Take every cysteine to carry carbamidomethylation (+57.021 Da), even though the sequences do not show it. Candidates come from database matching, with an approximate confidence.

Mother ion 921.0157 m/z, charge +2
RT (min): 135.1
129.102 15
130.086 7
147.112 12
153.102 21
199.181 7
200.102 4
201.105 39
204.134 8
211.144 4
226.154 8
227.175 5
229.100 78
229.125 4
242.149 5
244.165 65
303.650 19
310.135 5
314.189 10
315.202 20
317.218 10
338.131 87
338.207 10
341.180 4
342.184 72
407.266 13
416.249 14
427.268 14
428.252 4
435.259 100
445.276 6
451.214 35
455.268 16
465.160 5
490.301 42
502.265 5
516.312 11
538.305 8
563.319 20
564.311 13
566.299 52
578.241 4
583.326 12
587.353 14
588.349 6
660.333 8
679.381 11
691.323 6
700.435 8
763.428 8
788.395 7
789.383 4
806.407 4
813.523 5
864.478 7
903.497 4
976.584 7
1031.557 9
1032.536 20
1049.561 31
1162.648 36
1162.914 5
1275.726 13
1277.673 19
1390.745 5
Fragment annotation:
m/z 129.102: y1-H2O
m/z 130.086: y1-NH3
m/z 147.112: y1
m/z 226.154: y2-H2O
m/z 244.165: y2
m/z 315.202: y3
m/z 338.207: b3
m/z 342.184: LPM internal
m/z 407.266: a4
m/z 416.249: y4
m/z 435.259: b4
m/z 455.268: LLPM internal
m/z 538.305: a5
m/z 563.319: y5
m/z 566.299: b5
m/z 583.326: PMLLQ internal
m/z 679.381: b6
m/z 763.428: y7
m/z 864.478: y8
m/z 903.497: b8-NH3
m/z 1031.557: y10-H2O
m/z 1032.536: y10-NH3
m/z 1049.561: y10
m/z 1162.648: y11
m/z 1275.726: y12
Best hit: (-17.03)-QLLPMLLQGTSIFTAPK, 99%
Formula: C86H141N19O23S
Calculated monoisotopic mass: 1840.0168 Da
Precursor mass error: +0.0 ppm
Share of listed intensity explained: 52%
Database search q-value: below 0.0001
Protein match: Helicase MOV-10 (MOV10, Q9HCE1)
Organism: Homo sapiens
Stretches of unproven order: Q1-L3, Q8-G9, S11-I12

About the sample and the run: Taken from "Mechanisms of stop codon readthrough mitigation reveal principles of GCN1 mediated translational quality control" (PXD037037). The study covers Caenorhabditis elegans and Homo sapiens. Digestion protease: trypsin. Fragmentation: HCD; instrument: Q Exactive HF.